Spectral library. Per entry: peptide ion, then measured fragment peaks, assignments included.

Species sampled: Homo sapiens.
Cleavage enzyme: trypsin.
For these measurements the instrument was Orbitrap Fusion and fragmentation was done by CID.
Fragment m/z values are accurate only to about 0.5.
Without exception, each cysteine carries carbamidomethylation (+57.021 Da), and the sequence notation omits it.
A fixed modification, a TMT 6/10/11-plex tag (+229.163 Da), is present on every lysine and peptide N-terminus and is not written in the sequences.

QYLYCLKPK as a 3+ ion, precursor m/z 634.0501
230.22 17
358.30 9 b1
376.31 19 y1
377.27 6 y1 iso1
416.13 6
448.33 6
449.80 6
461.08 15
472.34 6 y4++
473.39 50 y2
474.48 11 y2 iso1
490.46 12
492.29 7
493.55 9
515.59 8
521.25 11 b2
527.30 6
552.63 14 y5++
558.58 6
561.33 6
564.48 92
575.10 21
576.77 7
582.20 11
590.40 6
599.51 28
602.41 33
604.07 11
606.44 6 a3
608.03 10
609.54 5
612.95 14
614.34 12
616.52 9 b3-H2O
617.53 5
619.12 6
620.13 7
622.38 5
625.56 12
628.68 5
678.09 5
690.75 19 y7++
700.74 15
706.23 5
707.28 5
714.90 73 b7++
763.15 6
772.22 42 y8++
776.30 9
793.12 6
797.30 5 b4
836.29 22
863.32 12
864.64 11
871.81 87
872.90 100
873.93 48
886.28 18
891.22 6
892.35 8
1109.26 5
1110.27 9
1112.26 6
1113.22 5
ID confidence: 0.99

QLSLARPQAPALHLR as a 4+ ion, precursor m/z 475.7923
213.29 2
230.32 4
269.93 2
279.40 4
288.36 2 y2
311.04 100
353.75 10 y6++
354.52 2
358.27 3 b1
360.11 2
361.12 3
376.28 7
377.30 3
402.70 12
403.32 12
404.38 3
425.29 10 y3
426.21 2 y3 iso1
432.10 3
434.70 2
445.46 2
447.79 10
448.83 4
449.97 2
451.24 2
452.14 3
453.16 2
457.86 27
459.11 2
459.90 5
460.95 2
461.83 3
463.75 10
464.86 4
466.56 6
467.23 6
469.91 10
499.33 2
508.82 2
524.39 2
538.42 8 y4
539.30 3 y4 iso1
551.21 2
560.52 2
562.62 7
583.94 5
598.13 27 b9++
609.37 3 y5
615.43 5 y11++
620.31 11
621.29 11
622.32 3
634.69 4
671.84 5
681.75 11 b11++
682.58 9
705.19 8
706.32 12 y6
707.28 2 y6 iso1
738.08 4
738.77 4
804.28 13
805.25 18
806.28 5
ID confidence: 0.99

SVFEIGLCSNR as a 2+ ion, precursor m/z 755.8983
230.24 16
289.25 10 y2 or a1
317.27 23 b1
343.33 9
376.31 18 y3
388.31 10 a2
416.32 29 b2
489.40 9
519.21 9 y4-NH3
536.41 12 y4
554.75 8
563.36 24 b3
568.91 22
618.44 18
649.31 11 y5
664.24 16 a4
689.01 17
692.34 100 b4
693.45 16 b4 iso1
701.86 8
706.26 49 y6
707.47 9
710.37 37
713.20 34
720.42 10
724.74 9
729.11 11
731.83 7
733.18 13
734.60 84
736.30 10
737.44 16
738.48 14
739.90 8
741.22 17
747.12 85 prec-H2O++
774.38 9
777.32 11
805.52 42 b5
819.29 63 y7
820.49 11
851.48 10
862.30 40 b6
863.54 9
906.82 8
948.26 31 y8
975.37 33 b7
1022.24 8
1031.27 21
1066.23 9
1095.18 52 y9
1096.35 16 y9 iso1
1135.33 19
1167.33 12
1168.42 13
1194.58 30 y10
1281.37 26
1336.49 15 b10
1337.54 9 b10 iso1
1352.50 30
1353.45 50
1354.50 48
1355.53 44
1356.53 34
ID confidence: 0.99